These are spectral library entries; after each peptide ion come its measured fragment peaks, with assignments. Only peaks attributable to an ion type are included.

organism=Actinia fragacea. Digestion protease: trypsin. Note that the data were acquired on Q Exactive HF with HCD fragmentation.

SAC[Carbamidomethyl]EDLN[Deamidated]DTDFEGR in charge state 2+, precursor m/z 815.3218
peak 133.043 / 69 "imm(C(cam))"; peak 159.076 / 14 "b2"; peak 175.119 / 16 "y1"; peak 217.082 / 11 "internal-DT"; peak 232.140 / 25 "y2"; peak 262.086 / 15 "internal-C[Carbamidomethyl]E-28"; peak 290.079 / 21 "internal-C[Carbamidomethyl]E"; peak 319.106 / 26 "b3"; peak 361.182 / 10 "y3"; peak 405.107 / 56 "internal-C[Carbamidomethyl]ED";
peak 508.250 / 21 "y4"; peak 563.172 / 12 "b5"; peak 724.326 / 41 "y6"; peak 839.347 / 30 "y7"; peak 954.377 / 100 "y8"; peak 1067.465 / 52 "y9"; peak 1182.484 / 45 "y10"; peak 1311.528 / 25 "y11"
Match probability: 98%

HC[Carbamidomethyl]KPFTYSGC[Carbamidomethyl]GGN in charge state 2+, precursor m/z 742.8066
peak 110.072 / 100 "imm(H)"; peak 133.043 / 34 "imm(C(cam))"; peak 133.061 / 66 "y1"; peak 136.076 / 39 "imm(Y)"; peak 173.056 / 12 "y2-17"; peak 190.083 / 15 "y2"; peak 218.060 / 25 "internal-GC[Carbamidomethyl]"; peak 247.104 / 33 "y3"; peak 251.103 / 8 "internal-YS"; peak 275.082 / 19 "internal-GC[Carbamidomethyl]G";
peak 289.133 / 22 "internal-C[Carbamidomethyl]K"; peak 298.097 / 94 "b2"; peak 305.092 / 18 "internal-SGC[Carbamidomethyl]"; peak 332.103 / 10 "internal-GC[Carbamidomethyl]GG"; peak 346.177 / 9 "internal-PFT"; peak 390.108 / 16 "y4-17"; peak 407.134 / 28 "y4"; peak 426.193 / 37 "b3"; peak 447.129 / 8 "y5-17"; peak 464.156 / 13 "y5";
peak 502.226 / 8 "b8-18^2"; peak 534.162 / 8 "y6-17"; peak 551.189 / 24 "y6"; peak 610.753 / 9 "b10-18^2"; peak 619.755 / 7 "b10^2"; peak 642.319 / 7 "a5"; peak 648.269 / 7 "b11^2"; peak 670.311 / 13 "b5"; peak 714.252 / 10 "y7"; peak 734.297 / 20 "precursor-17^2";
peak 753.347 / 15 "b6-18"; peak 771.360 / 16 "b6"; peak 916.410 / 8 "b7-18"; peak 934.420 / 22 "b7"; peak 1003.440 / 13 "b8-18"; peak 1021.454 / 14 "b8"; peak 1041.414 / 8 "y10-18"; peak 1042.390 / 8 "y10-17"; peak 1059.417 / 17 "y10"; peak 1078.477 / 16 "b9";
peak 1187.510 / 11 "y11"; peak 1238.515 / 10 "b10"; peak 1330.513 / 8 "y12-17"; peak 1347.541 / 11 "y12"
Match probability: 99%

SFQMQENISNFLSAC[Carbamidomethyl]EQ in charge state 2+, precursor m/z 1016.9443
peak 101.072 / 46 "imm(Q)"; peak 120.081 / 36 "imm(F)"; peak 130.050 / 32 "y1-17"; peak 133.043 / 56 "imm(C(cam))"; peak 147.077 / 59 "y1"; peak 207.113 / 19 "a2"; peak 235.108 / 15 "b2"; peak 258.109 / 100 "y2-18"; peak 276.120 / 44 "y2"; peak 315.167 / 16 "internal-NIS";
peak 319.107 / 19 "internal-SAC[Carbamidomethyl]"; peak 349.150 / 14 "internal-SNF"; peak 361.117 / 18 "internal-AC[Carbamidomethyl]E"; peak 363.167 / 46 "b3"; peak 418.140 / 32 "y3-18"; peak 436.150 / 88 "y3"; peak 448.150 / 27 "internal-SAC[Carbamidomethyl]E"; peak 494.207 / 12 "b4"; peak 507.187 / 18 "y4"; peak 594.220 / 29 "y5";
peak 622.263 / 12 "b5"; peak 707.304 / 16 "y6"; peak 751.308 / 14 "b6"; peak 961.410 / 14 "b8-17"; peak 978.433 / 32 "b8"
Match probability: 99%